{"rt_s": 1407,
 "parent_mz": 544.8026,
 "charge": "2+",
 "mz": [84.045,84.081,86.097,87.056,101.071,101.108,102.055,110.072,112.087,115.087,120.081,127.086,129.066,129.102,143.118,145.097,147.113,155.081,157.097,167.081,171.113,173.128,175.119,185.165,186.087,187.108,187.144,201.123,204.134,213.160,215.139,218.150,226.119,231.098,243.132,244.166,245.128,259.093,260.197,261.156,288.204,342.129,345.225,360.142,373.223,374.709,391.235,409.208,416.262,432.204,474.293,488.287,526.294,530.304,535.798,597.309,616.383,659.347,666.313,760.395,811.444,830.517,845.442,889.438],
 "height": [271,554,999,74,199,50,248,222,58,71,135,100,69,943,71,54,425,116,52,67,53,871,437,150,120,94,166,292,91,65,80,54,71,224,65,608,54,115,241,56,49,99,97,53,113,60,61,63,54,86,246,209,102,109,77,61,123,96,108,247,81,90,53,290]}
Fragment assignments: immonium E-H2O 84.05, immonium K-NH3 84.08, immonium L/I 86.10, immonium K 101.11, a1 102.06, immonium F 120.08, y1-H2O 129.10, y1 147.11, a2 231.10, y2 244.17, b2 259.09, b3-H2O 342.13, b3 360.14, y3-H2O 373.22, y3 391.24, y4 488.29, prec-H2O^2+ 535.80, y5 616.38, y7 830.52, b7 845.44
What it could be:
  EETIKPFPK, probability 99%
Error: -0.7 ppm | Explained intensity: 48% | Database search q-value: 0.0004 | Protein: Versican core protein (VCAN, A0A8P0NAS1) | Species: Canis lupus | Precursor neutral mass: 1087.591 Da
Probably co-isolated: SLETENAGLR/2 at m/z 545.28, with y1 175.12, b2 201.12, y2 288.20, y3 345.23, y4 416.26, y5 530.30, y6 659.35, y7 760.40, y8 889.44

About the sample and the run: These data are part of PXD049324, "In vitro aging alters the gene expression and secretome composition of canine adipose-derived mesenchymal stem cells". The biological material was derived from Canis lupus familiaris. Conditions of this sample: strain: adipose-derived mesenchymal stem cells; material: secretome (conditioned culture medium); health: healthy donor; medium: serum-free DMEM low glucose, 48 h; extract: TCA/deoxycholate protein precipitation, trypsin digest. Protease: trypsin. Acquisition instrument: Q Exactive Plus.